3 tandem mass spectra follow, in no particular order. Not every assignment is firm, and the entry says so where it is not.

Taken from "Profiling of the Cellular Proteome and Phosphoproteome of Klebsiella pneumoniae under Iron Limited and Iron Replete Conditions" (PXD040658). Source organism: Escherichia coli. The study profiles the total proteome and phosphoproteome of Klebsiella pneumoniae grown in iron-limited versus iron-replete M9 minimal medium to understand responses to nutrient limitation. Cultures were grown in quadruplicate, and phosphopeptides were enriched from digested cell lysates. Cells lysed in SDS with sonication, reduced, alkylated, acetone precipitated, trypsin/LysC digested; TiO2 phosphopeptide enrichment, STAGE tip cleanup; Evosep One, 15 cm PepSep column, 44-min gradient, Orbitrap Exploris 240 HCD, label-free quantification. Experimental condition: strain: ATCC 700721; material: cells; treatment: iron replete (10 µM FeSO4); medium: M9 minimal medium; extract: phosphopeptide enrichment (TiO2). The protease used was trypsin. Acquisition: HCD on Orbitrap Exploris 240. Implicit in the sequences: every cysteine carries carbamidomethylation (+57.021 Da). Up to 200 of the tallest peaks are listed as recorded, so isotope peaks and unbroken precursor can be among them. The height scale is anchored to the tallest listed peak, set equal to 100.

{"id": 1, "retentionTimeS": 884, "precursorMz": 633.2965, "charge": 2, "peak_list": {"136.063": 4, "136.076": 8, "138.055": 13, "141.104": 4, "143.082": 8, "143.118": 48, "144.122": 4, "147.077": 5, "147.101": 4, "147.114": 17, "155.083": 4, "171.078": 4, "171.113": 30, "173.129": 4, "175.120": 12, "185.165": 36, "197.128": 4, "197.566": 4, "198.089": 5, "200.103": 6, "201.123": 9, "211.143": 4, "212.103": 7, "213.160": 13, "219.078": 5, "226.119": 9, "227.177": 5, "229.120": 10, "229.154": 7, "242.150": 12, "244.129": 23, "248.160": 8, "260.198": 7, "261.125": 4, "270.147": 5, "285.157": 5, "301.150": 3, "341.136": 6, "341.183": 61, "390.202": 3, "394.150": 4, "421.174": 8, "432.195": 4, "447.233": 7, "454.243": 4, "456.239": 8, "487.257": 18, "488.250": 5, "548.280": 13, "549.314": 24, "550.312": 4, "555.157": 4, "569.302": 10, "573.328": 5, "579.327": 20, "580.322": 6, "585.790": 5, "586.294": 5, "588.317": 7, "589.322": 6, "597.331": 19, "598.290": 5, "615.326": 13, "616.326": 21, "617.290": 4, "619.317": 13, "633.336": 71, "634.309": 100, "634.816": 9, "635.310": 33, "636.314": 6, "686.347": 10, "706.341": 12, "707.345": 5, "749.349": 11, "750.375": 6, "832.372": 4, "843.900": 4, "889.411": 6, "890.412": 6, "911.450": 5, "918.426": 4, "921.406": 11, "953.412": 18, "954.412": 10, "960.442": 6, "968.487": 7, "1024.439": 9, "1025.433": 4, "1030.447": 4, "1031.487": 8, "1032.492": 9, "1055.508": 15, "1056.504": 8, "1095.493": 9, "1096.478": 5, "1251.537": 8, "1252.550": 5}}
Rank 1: AVAAGM[+31.9898]NPM[+15.9949]DLK
Confidence: likely
Close rivals: AVAAGM[+31.9898]NP[+15.9949]MDLK, long shot
Localization is not certain.
What each peak is (top candidate): 147.114 -> y1; 260.198 -> y2; 619.317 -> y5; 953.412 -> y8; 1024.439 -> y9; 1095.493 -> y10; 171.113 -> b2; 242.150 -> b3; 889.411 -> y8-64; 1031.487 -> y10-64; 143.118 -> a2; 144.122 -> a2 13C; 954.412 -> y8 13C; 1025.433 -> y9 13C; 1032.492 -> y10-64 13C

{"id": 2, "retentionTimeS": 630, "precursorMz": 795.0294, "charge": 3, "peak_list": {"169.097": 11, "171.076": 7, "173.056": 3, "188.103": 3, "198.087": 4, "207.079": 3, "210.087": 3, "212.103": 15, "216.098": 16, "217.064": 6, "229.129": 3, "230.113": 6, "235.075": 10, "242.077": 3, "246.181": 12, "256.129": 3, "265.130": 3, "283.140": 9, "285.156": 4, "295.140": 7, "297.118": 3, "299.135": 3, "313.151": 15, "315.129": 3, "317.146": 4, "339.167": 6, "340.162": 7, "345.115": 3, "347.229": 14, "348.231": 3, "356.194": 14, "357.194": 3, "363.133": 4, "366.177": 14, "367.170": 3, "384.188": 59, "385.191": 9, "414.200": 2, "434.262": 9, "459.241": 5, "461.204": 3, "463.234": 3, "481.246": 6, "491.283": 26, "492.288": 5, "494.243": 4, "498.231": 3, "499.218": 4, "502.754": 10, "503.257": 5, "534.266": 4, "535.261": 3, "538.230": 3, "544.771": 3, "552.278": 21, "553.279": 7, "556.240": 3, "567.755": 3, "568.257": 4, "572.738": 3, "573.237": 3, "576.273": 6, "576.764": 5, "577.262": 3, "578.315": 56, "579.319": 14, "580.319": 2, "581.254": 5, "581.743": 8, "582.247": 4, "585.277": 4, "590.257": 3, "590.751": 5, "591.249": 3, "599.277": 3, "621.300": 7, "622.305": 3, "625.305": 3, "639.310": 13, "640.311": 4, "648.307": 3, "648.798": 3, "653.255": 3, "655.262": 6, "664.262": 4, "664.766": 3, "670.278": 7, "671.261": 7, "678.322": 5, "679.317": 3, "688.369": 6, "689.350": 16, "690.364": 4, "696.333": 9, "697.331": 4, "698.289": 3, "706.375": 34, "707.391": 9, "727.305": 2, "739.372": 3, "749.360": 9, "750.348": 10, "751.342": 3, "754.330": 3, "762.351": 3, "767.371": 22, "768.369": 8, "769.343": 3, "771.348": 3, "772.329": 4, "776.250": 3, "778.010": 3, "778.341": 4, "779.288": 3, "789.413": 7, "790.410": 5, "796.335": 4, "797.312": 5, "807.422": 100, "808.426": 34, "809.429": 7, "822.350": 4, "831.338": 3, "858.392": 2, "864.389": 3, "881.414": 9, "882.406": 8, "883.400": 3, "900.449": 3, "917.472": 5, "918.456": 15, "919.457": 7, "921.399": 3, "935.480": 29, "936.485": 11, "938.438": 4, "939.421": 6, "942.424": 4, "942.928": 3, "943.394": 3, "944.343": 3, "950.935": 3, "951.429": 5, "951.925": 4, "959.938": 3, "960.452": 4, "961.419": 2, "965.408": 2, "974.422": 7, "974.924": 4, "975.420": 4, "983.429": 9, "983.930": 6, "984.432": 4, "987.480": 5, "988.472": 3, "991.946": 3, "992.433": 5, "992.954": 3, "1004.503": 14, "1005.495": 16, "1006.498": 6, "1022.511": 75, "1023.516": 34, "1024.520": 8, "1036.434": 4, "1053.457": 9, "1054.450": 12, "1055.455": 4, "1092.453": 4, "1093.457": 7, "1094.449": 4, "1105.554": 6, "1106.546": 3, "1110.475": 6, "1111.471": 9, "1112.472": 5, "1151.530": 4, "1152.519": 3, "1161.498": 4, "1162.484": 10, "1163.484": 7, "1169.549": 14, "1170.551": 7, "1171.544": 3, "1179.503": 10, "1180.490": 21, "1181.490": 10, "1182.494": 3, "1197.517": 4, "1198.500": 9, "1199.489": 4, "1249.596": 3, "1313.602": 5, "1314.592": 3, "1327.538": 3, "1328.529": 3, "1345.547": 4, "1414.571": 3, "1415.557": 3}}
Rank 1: MSCKASGYTFTDYYM[+15.9949]KWVK picked at isotope +1
Confidence: long shot
Close rivals: MSCKASGYTFTDYYMKW[+15.9949]VK picked at isotope +1, long shot
Localization is not certain.
What each peak is (top candidate): 246.181 -> y2; 707.391 -> y5; 1249.596 -> y9; 625.305 -> y9(2+); 749.360 -> y11(2+); 938.438 -> y15(2+); 690.364 -> y5-17

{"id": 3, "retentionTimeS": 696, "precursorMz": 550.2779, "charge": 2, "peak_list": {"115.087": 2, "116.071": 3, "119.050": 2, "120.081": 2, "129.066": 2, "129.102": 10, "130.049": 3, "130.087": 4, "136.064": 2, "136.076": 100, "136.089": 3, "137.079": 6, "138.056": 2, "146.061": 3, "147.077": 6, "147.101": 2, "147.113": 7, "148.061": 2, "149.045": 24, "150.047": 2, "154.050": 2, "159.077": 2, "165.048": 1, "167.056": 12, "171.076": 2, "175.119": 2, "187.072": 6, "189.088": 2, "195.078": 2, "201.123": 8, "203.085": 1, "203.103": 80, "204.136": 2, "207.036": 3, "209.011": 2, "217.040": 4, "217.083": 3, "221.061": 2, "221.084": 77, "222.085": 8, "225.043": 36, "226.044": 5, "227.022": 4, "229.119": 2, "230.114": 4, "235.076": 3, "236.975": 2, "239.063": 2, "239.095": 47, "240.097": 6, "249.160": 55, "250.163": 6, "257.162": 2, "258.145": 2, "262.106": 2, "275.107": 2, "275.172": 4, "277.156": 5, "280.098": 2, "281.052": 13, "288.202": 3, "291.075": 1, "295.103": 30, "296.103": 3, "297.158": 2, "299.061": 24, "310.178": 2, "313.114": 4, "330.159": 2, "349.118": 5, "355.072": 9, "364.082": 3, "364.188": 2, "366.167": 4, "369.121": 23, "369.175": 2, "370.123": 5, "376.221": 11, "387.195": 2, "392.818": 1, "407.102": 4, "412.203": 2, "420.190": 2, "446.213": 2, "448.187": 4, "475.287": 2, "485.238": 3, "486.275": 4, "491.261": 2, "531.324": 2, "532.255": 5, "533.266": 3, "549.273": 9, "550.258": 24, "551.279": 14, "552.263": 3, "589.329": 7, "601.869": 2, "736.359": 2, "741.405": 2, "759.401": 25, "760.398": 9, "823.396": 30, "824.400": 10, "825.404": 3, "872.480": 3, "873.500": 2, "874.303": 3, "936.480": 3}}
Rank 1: YISM[+15.9949]NVTQK
Confidence: near certain
Close rivals: nothing close
What each peak is: 147.113 -> y1; 275.172 -> y2; 376.221 -> y3; 475.287 -> y4; 589.329 -> y5; 736.359 -> y6; 823.396 -> y7; 412.203 -> y7(2+); 936.480 -> y8; 277.156 -> b2; 364.188 -> b3; 129.102 -> y1-18; 130.087 -> y1-17; 257.162 -> y2-18; 258.145 -> y2-17; 759.401 -> y7-64; 872.480 -> y8-64; 249.160 -> a2; 349.118 -> int SM[+15.9949]N; 448.187 -> int SM[+15.9949]NV; 136.076 -> immonium Y; 137.079 -> immonium Y 13C; 250.163 -> a2 13C; 760.398 -> y7-64 13C; 824.400 -> y7 13C; 825.404 -> y7 13C2